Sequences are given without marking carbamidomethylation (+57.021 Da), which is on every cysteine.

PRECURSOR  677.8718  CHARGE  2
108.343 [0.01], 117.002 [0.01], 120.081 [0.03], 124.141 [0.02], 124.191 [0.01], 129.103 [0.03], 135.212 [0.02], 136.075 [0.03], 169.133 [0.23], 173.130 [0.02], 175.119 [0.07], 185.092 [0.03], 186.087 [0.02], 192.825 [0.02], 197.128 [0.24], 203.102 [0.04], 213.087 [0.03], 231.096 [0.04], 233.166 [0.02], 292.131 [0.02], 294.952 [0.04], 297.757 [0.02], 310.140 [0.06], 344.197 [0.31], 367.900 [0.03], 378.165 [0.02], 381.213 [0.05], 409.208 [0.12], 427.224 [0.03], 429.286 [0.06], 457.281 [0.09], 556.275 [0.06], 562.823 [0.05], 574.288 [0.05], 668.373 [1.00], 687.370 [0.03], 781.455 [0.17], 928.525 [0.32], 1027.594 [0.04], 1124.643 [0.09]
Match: ETPVFIPAPVER
Match probability: 99%
Molecular formula: C63H99N15O18; Calculated mass: 1353.7293 Da; Share of listed intensity explained: 86%; Backbone bonds with an ion: 6 of 11; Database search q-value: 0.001
Matched peaks:
m/z 120.081: imm(F)
m/z 169.133: internal PV-CO
m/z 175.119: y1
m/z 197.128: internal PV
m/z 203.102: a2
m/z 213.087: b2-H2O
m/z 231.096: b2
m/z 310.140: b3-H2O
m/z 344.197: internal PVF
m/z 409.208: b4-H2O
m/z 427.224: b4
m/z 457.281: internal PVFI
m/z 556.275: b5-H2O
m/z 562.823: y10++
m/z 574.288: b5
m/z 668.373: y6
m/z 687.370: b6
m/z 781.455: y7
m/z 928.525: y8
m/z 1027.594: y9
m/z 1124.643: y10

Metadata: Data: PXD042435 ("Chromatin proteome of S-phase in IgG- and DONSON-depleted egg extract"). Derived from Xenopus laevis. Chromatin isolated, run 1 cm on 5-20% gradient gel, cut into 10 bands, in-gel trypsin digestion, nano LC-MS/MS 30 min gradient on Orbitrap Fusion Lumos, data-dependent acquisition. Sample details: material: egg extract replicating chromatin; fraction: band 03. Proteins were proteolysed with trypsin. MS instrument: Orbitrap Fusion Lumos.